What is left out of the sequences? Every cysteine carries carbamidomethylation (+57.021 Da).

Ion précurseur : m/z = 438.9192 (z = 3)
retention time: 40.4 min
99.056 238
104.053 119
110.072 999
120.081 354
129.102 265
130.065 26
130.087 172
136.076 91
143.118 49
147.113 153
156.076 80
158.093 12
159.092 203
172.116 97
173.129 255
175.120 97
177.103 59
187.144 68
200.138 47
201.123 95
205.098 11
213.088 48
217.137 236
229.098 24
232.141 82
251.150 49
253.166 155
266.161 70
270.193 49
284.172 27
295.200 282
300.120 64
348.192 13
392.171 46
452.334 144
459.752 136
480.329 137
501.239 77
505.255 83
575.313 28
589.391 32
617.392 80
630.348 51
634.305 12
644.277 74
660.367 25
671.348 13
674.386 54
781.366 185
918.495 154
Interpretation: LRPLHWDLHK, 99%
Modified residues: none; Formula: C62H95N19O13; Monoisotopic mass: 1313.7357 Da; Precursor error: +0.1 ppm; Matched intensity: 49%; Bonds covered: 6 of 9; Order taken from the database: L1-R2, P3-L4, W6-D7
Annotated peaks:
- 110.07: imm H
- 129.10: y(1)-H2O
- 130.09: y(1)-NH3
- 147.11: y(1)
- 159.09: imm W
- 175.12: b(3)-H2O++
- 253.17: b(2)-NH3
- 266.16: y(2)-H2O
- 270.19: b(2)
- 284.17: y(2)
- 452.33: a(4)
- 459.75: b(7)++
- 480.33: b(4)
- 589.39: a(5)
- 617.39: b(5)
- 918.50: b(7)

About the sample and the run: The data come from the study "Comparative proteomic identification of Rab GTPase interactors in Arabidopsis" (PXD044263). This one is from Arabidopsis thaliana. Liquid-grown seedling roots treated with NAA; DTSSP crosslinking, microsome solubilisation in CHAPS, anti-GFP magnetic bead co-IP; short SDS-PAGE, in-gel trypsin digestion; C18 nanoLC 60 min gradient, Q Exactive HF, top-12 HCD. The sample: strain: Col-0; material: roots; treatment: naphthyl acetic acid; dose: 5 µM; time: 3 days after treatment (17 days growth); medium: 0.3x Murashige and Skoog, 1% sucrose, liquid; extract: anti-GFP co-immunoprecipitation of crosslinked microsomes. The digestion used trypsin.